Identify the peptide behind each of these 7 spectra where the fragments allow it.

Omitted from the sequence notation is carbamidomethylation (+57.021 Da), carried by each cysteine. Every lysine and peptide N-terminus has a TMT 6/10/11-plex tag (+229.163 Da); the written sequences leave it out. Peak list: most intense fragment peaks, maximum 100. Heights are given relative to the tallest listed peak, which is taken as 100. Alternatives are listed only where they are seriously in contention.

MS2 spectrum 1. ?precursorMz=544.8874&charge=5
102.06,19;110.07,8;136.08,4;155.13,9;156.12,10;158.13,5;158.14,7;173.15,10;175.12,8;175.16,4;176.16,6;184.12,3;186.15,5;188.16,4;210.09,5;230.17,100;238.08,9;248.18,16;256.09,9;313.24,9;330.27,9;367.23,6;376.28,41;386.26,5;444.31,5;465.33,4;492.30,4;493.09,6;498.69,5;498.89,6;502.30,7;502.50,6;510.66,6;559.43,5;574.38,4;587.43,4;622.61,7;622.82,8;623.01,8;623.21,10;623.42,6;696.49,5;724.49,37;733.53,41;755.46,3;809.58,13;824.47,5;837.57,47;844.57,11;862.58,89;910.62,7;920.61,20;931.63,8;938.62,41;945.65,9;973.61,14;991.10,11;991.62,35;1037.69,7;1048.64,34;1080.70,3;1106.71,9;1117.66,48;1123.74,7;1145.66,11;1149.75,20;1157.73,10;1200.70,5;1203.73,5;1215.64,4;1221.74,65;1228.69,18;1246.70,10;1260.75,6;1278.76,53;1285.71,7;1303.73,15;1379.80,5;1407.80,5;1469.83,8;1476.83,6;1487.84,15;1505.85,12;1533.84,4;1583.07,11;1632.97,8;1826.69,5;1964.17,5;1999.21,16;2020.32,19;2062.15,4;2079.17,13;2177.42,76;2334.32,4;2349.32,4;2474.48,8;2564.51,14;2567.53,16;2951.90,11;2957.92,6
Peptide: HKLTVS(+79.97)DGES(+79.97)GEEKK
Certainty: 0.99
Bond coverage: 11 of 14; Source protein: Transcriptional regulator ATRX (ATRX, P46100); Residues: 1343-1357; Order taken from the database: S6-E9
Assignments: 376.28 y1, 733.53 y2, 862.58 y3, 991.62 y4, 1048.64 y5, 1215.64 y6, 367.23 b1, 184.12 b1(2+), 724.49 b2, 837.57 b3, 938.62 b4, 1037.69 b5, 844.57 y3-18, 973.61 y4-18, 1117.66 y6-98, 1246.70 y7-98, 1303.73 y8-98, 920.61 b4-18, 1106.71 b6-98, 1221.74 b7-98, 1278.76 b8-98, 1407.80 b9-98, 696.49 a2, 809.58 a3, 910.62 a4, 102.06 Imm-E, 110.07 Imm-H, 230.17 tag ion

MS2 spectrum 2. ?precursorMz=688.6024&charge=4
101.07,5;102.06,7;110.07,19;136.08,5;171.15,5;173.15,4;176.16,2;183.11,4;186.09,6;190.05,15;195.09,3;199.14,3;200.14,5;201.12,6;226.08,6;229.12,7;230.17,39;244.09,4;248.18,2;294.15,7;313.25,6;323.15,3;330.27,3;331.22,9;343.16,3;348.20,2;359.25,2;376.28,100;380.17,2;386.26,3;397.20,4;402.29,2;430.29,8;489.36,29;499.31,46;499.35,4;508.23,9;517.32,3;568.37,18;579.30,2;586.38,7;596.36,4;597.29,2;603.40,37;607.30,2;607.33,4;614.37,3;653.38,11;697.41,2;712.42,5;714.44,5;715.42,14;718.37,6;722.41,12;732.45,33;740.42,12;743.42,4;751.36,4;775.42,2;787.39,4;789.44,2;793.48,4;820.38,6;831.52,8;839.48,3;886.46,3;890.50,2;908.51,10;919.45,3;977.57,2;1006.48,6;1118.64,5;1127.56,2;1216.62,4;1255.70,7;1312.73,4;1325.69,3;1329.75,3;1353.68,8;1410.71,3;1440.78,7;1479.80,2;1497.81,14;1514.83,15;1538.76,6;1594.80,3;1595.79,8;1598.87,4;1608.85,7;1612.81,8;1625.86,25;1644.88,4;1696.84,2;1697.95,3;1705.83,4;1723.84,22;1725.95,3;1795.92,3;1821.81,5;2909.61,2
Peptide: TVS(+79.97)PGSVS(+79.97)PIHGQGQVVENLK
Certainty: 0.99
Bond coverage: 10 of 20; Source protein: Intersectin-2 (ITSN2, Q9NZM3); Residues: 882-902; Order taken from the database: P4-G5, S6-Q15
Assignments: 376.28 y1, 489.36 y2, 603.40 y3, 732.45 y4, 831.52 y5, 331.22 b1, 430.29 b2, 597.29 b3, 751.36 b5, 1821.81 b15, 359.25 y1-17, 586.38 y3-17, 714.44 y4-18, 715.42 y4-17, 499.31 b3-98, 596.36 b4-98, 653.38 b5-98, 740.42 b6-98, 820.38 b6-18, 839.48 b7-98, 919.45 b7-18, 1006.48 b8-98, 1216.62 b10-98, 1353.68 b11-98, 1410.71 b12-98, 1538.76 b13-98, 1595.79 b14-98, 1723.84 b15-98, 402.29 a2, 171.15 internal VV-28, 186.09 internal GQ, 195.09 internal HG, 199.14 internal VV, 201.12 internal VE-28, 226.08 internal EN-18, 229.12 internal VE, 244.09 internal EN, 323.15 internal HGQ, 343.16 internal VEN, 348.20 internal PIH, 380.17 internal HGQG, 101.07 Imm-Q, 102.06 Imm-E, 110.07 Imm-H, 230.17 tag ion

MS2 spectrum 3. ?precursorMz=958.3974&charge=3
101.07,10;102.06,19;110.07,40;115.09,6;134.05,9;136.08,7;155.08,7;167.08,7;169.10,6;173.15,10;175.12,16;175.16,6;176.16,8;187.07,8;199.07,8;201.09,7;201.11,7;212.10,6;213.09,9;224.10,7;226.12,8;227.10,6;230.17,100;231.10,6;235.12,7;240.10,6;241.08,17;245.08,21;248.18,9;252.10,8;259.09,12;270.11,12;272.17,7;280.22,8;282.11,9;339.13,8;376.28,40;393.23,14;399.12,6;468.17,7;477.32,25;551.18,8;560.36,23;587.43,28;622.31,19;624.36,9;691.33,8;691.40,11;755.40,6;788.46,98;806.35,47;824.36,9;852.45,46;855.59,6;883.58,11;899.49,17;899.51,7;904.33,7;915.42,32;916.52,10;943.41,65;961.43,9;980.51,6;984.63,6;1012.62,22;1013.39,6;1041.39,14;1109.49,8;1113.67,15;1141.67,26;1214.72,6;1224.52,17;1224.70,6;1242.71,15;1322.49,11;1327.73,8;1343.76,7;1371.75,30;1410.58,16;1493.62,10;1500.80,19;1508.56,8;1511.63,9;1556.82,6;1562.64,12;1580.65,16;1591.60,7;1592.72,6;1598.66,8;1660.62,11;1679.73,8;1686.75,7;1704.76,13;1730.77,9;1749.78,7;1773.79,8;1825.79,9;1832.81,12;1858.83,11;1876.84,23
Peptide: YGGDS(+79.97)DHPS(+79.97)DGETSVQPMM(+15.99)TK
Certainty: 0.80
Lower-ranked matches: YGGDS(+79.97)DHPSDGETS(+79.97)VQPMM(+15.99)TK - 0.10; YGGDS(+79.97)DHPSDGET(+79.97)SVQPMM(+15.99)TK - 0.05
Source protein: Microprocessor complex subunit DGCR8 (DGCR8, Q8WYQ5); Residues: 267-287
Assignments (top candidate): 376.28 y1, 477.32 y2, 624.36 y3, 755.40 y4, 852.45 y5, 980.51 y6, 1832.81 y14, 393.23 b1, 622.31 b4, 904.33 b6, 1041.39 b7, 560.36 y3-64, 691.40 y4-64, 788.46 y5-64, 916.52 y6-64, 691.33 b5-98, 806.35 b6-98, 943.41 b7-98, 1322.49 b10-98, 1508.56 b12-98, 1013.39 a7, 101.07 Imm-Q, 102.06 Imm-E, 110.07 Imm-H, 136.08 Imm-Y, 230.17 tag ion

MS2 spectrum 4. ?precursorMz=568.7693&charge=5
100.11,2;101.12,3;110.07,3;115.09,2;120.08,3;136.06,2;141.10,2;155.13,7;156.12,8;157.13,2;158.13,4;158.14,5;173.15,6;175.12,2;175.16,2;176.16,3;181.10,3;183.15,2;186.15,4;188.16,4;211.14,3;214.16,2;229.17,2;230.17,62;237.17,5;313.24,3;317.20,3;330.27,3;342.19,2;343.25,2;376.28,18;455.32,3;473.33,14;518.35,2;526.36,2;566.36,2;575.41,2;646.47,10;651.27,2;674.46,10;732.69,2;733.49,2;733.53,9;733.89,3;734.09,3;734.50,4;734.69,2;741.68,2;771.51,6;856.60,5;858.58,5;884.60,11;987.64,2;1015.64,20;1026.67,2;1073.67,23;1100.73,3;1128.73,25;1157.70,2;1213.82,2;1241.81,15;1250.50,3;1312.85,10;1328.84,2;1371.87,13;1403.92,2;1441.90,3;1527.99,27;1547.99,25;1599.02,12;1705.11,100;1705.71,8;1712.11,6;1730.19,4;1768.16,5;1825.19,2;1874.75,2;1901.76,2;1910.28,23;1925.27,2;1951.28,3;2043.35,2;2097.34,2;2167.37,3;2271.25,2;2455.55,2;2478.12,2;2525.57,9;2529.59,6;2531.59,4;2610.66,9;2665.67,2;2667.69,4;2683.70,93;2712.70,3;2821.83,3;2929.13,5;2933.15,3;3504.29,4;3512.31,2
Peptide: SKPLMLIAPKPQDKK
Certainty: 0.99
Bond coverage: 11 of 14; Source protein: Activity-dependent neuroprotector homeobox protein (ADNP, Q9H2P0); Residues: 265-279; Order taken from the database: P9-K10, P11-D13
Assignments: 376.28 y1, 733.53 y2, 1073.67 y5, 1527.99 y7, 1599.02 y8, 1712.11 y9, 1825.19 y10, 317.20 b1, 674.46 b2, 771.51 b3, 884.60 b4, 1015.64 b5, 1128.73 b6, 1241.81 b7, 1312.85 b8, 646.47 a2, 856.60 a4, 987.64 a5, 1100.73 a6, 1213.82 a7, 342.19 internal PLM, 526.36 internal APK, 230.17 tag ion

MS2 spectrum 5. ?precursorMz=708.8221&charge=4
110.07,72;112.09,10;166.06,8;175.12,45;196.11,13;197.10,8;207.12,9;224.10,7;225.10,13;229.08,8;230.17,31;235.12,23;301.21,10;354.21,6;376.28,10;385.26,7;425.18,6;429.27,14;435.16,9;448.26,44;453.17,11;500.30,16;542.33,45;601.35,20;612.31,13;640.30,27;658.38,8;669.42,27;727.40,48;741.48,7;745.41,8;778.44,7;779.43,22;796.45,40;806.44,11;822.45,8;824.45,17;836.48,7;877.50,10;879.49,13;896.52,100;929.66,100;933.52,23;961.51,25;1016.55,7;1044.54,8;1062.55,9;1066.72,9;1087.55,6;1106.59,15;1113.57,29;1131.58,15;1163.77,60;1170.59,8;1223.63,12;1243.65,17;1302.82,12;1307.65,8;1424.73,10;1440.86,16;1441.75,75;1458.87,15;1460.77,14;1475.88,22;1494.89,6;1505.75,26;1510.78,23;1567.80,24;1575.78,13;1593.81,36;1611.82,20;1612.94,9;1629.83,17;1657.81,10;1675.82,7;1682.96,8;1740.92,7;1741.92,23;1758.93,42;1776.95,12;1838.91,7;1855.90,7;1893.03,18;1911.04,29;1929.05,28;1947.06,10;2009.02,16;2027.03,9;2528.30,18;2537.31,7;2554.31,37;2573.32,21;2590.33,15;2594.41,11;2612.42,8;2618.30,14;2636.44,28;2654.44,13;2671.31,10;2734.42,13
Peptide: AQATGS(+79.97)PHTS(+79.97)PTHGGGRPM(+15.99)PMPVR
Certainty: 0.85
Lower-ranked matches: AQATGSPHT(+79.97)S(+79.97)PTHGGGRPM(+15.99)PMPVR - 0.05
Bond coverage: 10 of 23; Source protein: Dystrobrevin beta (DTNB, O60941); Residues: 526-549; Order taken from the database: S6-S10, P11-T12, G15-V23
Assignments (top candidate): 175.12 y1, 1113.57 y10, 1170.59 y11, 1307.65 y12, 1505.75 y14, 301.21 b1, 429.27 b2, 500.30 b3, 601.35 b4, 658.38 b5, 354.21 y3-17, 779.43 y7-64, 1106.59 y11-64, 1243.65 y12-64, 1441.75 y14-64, 1675.82 y16-98, 727.40 b6-98, 824.45 b7-98, 961.51 b8-98, 1062.55 b9-98, 110.07 Imm-H, 112.09 Imm-R-17, 230.17 tag ion

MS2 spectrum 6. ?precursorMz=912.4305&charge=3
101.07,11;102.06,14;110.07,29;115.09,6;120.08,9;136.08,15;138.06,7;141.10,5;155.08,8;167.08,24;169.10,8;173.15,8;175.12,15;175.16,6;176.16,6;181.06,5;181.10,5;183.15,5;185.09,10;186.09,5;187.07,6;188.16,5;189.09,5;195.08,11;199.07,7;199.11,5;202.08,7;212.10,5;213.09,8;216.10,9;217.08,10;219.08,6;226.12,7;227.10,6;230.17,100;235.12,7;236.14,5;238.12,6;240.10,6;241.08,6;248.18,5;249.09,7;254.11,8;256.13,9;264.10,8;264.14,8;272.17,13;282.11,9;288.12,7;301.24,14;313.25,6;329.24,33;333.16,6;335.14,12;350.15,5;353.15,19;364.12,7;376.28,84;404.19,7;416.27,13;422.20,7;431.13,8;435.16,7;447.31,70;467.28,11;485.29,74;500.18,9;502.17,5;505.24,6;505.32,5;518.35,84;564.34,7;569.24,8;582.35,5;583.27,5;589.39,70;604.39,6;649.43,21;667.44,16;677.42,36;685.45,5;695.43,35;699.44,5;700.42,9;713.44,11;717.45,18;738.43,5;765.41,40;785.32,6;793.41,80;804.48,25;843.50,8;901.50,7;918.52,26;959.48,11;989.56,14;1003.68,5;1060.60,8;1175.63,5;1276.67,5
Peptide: VSS(+79.97)PLPS(+79.97)PSAM(+15.99)TDAANSQAAAK
Certainty: 0.95
Bond coverage: 15 of 21; Source protein: Transcriptional repressor p66-beta (GATAD2B, Q8WXI9); Residues: 332-353; Order taken from the database: P4-L5, P6-M11
Assignments: 376.28 y1, 447.31 y2, 518.35 y3, 589.39 y4, 717.45 y5, 804.48 y6, 918.52 y7, 989.56 y8, 1060.60 y9, 1175.63 y10, 1276.67 y11, 329.24 b1, 416.27 b2, 583.27 b3, 793.41 b5, 700.42 y5-17, 901.50 y7-17, 485.29 b3-98, 582.35 b4-98, 695.43 b5-98, 959.48 b7-98, 301.24 a1, 765.41 a5, 167.08 internal PS-18, 185.09 internal PS, 186.09 internal AN, 187.07 internal DA, 189.09 internal TD-28, 199.07 internal TD-18, 202.08 internal NS, 216.10 internal SQ, 217.08 internal TD, 219.08 internal AM(+15.99), 238.12 internal PSA-18, 249.09 internal M(+15.99)T, 256.13 internal PSA, 288.12 internal TDA, 364.12 internal M(+15.99)TD, 435.16 internal AM(+15.99)TD, 101.07 Imm-Q, 230.17 tag ion

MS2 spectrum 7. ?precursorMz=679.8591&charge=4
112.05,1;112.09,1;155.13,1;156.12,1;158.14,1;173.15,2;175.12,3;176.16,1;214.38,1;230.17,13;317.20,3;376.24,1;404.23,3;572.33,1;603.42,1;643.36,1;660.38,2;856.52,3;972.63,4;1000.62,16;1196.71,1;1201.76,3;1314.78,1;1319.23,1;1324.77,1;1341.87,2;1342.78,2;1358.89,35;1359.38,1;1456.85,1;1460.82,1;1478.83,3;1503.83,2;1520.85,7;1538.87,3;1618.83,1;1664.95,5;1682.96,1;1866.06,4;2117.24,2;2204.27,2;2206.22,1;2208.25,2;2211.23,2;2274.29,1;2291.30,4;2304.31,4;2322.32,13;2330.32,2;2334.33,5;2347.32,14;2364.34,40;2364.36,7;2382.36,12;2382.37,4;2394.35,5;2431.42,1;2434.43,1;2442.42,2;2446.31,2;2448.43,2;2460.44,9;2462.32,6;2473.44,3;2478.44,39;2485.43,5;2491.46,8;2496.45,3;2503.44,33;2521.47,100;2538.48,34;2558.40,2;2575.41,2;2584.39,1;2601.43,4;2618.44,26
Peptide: SSPAAKPGST(+79.97)PSRPSS(+79.97)AKR
Certainty: 0.20
Lower-ranked matches: SSPAAKPGST(+79.97)PSRPS(+79.97)SAKR - 0.20; SSPAAKPGSTPS(+79.97)RPSS(+79.97)AKR - 0.10; SSPAAKPGSTPS(+79.97)RPS(+79.97)SAKR - 0.10
Assignments (top candidate): 175.12 y1, 603.42 y3, 317.20 b1, 404.23 b2, 572.33 b4, 643.36 b5, 1000.62 b6, 856.52 y6-98, 1196.71 y9-98, 1618.83 y13-98, 1324.77 b10-98, 1664.95 b13-98, 376.24 a2, 972.63 a6, 112.09 Imm-R-17, 230.17 tag ion

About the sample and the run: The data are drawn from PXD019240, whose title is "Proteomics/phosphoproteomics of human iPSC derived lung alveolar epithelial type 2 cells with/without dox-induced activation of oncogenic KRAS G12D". The sample material stems from Homo sapiens. The protease here was trypsin. The instrument in this experiment was Q Exactive HF-X. Fragments with a clear isotope pattern were recalculated as singly charged ions.